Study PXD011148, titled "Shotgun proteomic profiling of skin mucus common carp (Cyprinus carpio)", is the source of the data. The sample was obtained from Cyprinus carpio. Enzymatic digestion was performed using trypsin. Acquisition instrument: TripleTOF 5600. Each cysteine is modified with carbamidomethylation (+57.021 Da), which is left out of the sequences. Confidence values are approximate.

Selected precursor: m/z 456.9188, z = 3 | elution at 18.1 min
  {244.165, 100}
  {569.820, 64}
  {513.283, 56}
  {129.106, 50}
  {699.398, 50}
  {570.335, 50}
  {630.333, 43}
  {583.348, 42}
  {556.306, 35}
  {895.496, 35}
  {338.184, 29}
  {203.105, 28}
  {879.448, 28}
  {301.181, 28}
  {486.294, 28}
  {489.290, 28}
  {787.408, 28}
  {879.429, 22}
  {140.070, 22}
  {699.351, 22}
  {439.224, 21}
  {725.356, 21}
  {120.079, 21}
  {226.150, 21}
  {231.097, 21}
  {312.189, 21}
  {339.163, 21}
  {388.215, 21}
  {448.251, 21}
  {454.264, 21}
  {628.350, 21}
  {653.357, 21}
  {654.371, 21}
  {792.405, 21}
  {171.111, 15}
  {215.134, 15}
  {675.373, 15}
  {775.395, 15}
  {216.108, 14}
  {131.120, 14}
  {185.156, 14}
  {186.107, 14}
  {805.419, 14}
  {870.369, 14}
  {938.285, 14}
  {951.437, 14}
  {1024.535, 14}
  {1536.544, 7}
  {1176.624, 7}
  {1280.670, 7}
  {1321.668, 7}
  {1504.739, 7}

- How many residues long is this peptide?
  It contains 13 residues.

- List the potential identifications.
  TELGGEKAPLEPK
Conf.: secure

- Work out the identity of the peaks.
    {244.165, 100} y2
  {569.820, 64} y11²⁺
  {513.283, 56} y10²⁺
  {129.106, 50} n/a
  {699.398, 50} n/a
  {570.335, 50} n/a
  {630.333, 43} n/a
  {583.348, 42} y5
  {556.306, 35} n/a
  {895.496, 35} n/a
  {338.184, 29} n/a
  {203.105, 28} a2
  {879.448, 28} n/a
  {301.181, 28} n/a
  {486.294, 28} y4
  {489.290, 28} n/a
  {787.408, 28} n/a
  {879.429, 22} n/a
  {140.070, 22} n/a
  {699.351, 22} n/a
  {439.224, 21} n/a
  {725.356, 21} n/a
  {120.079, 21} n/a
  {226.150, 21} n/a
  {231.097, 21} b2
  {312.189, 21} n/a
  {339.163, 21} n/a
  {388.215, 21} n/a
  {448.251, 21} n/a
  {454.264, 21} n/a
  {628.350, 21} n/a
  {653.357, 21} n/a
  {654.371, 21} y6
  {792.405, 21} n/a
  {171.111, 15} n/a
  {215.134, 15} n/a
  {675.373, 15} n/a
  {775.395, 15} n/a
  {216.108, 14} n/a
  {131.120, 14} n/a
  {185.156, 14} n/a
  {186.107, 14} n/a
  {805.419, 14} n/a
  {870.369, 14} n/a
  {938.285, 14} n/a
  {951.437, 14} n/a
  {1024.535, 14} n/a
  {1536.544, 7} n/a
  {1176.624, 7} n/a
  {1280.670, 7} n/a
  {1321.668, 7} n/a
  {1504.739, 7} n/a

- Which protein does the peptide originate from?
  Uncharacterized protein (A0A8C2E687), residues 215 to 227 (other genes whose proteins hold it: 2).